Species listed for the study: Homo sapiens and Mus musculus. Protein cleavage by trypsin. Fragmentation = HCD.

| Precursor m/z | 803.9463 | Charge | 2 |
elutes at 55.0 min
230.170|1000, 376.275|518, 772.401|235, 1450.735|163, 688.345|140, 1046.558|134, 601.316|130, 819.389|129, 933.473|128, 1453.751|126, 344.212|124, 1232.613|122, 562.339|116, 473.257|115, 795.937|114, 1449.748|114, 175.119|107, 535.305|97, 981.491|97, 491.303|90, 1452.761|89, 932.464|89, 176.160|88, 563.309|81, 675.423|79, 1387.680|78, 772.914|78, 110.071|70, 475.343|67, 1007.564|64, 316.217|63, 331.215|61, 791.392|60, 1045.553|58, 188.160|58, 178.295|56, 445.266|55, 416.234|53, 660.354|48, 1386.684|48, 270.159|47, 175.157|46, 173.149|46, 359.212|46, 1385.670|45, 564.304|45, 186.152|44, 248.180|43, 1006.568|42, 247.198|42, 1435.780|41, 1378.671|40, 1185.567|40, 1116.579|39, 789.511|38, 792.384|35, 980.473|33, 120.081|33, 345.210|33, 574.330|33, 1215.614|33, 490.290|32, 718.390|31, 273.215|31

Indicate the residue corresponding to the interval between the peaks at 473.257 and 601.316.
The observed gap, 128.059, agrees with the residue mass of glutamine (Q), 128.059.

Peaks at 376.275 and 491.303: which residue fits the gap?
The distance between the peaks is 115.028, which fits the residue mass of aspartate (D), 115.027.

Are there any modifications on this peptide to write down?
Yep: a TMT 6/10/11-plex tag on the N-terminus and a TMT 6/10/11-plex tag on K10.

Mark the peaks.
* 376.28 = y1
* 491.30 = y2
* 562.34 = y3
* 675.42 = y4
* 1006.57 = y7
* 344.21 = b1
* 473.26 = b2
* 601.32 = b3
* 688.35 = b4
* 819.39 = b5
* 932.46 = b6
* 1045.55 = b7
* 1116.58 = b8
* 316.22 = a1
* 445.27 = a2
* 660.35 = a4
* 791.39 = a5
* 230.17 = intact tag

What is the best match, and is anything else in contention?
(tmt)-NEQSMLLADK(tmt)
Confidence: 99%

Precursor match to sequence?
Expected m/z 803.9474; deviation -1.3 ppm.

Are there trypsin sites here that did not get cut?
None were missed.

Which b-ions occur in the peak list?
b1, b2, b3, b4, b5, b6, b7 and b8.